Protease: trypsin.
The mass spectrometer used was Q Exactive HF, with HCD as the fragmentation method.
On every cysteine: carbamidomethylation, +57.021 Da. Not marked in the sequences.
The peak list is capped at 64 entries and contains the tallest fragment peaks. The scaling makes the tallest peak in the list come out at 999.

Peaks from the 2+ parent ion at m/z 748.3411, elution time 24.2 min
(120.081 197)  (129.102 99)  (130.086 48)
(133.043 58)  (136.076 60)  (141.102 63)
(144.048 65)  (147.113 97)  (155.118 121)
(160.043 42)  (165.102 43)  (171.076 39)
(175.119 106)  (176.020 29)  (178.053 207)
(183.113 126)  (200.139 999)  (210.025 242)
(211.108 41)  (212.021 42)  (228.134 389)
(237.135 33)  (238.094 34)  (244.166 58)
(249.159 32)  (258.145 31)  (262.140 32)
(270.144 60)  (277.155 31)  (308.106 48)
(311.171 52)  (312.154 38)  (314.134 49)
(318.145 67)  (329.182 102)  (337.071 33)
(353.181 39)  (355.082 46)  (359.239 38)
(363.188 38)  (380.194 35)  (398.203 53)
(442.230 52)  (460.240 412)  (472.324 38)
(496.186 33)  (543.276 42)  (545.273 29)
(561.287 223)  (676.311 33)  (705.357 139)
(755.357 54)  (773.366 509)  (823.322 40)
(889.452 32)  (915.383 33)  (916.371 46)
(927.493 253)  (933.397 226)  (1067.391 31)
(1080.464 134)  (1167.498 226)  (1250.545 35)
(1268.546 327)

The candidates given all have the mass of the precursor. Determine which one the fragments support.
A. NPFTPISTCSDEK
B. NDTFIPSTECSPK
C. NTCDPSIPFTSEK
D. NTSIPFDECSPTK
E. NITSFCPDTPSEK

E
The matched b and y ions number 1 for A, 2 for B, 2 for C, 2 for D and 12 for E.

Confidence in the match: very strong
Explained peaks: [(120.081, "immonium F"), (129.102, "y1-H2O"), (130.086, "y1-NH3"), (133.043, "immonium C(cam)"), (147.113, "y1"), (200.139, "a2"), (211.108, "b2-NH3"), (228.134, "b2"), (258.145, "y2-H2O"), (308.106, "FC internal"), (311.171, "b3-H2O"), (312.154, "b3-NH3"), (314.134, "PDT internal"), (329.182, "b3"), (363.188, "y3"), (398.203, "b4-H2O"), (442.230, "y4-H2O"), (460.240, "y4"), (496.186, "TSFC internal"), (543.276, "y5-H2O"), (545.273, "b5-H2O"), (561.287, "y5"), (676.311, "y6"), (755.357, "y7-H2O"), (773.366, "y7"), (915.383, "y8-H2O"), (916.371, "y8-NH3"), (933.397, "y8"), (1080.464, "y9"), (1167.498, "y10"), (1250.545, "y11-H2O"), (1268.546, "y11")]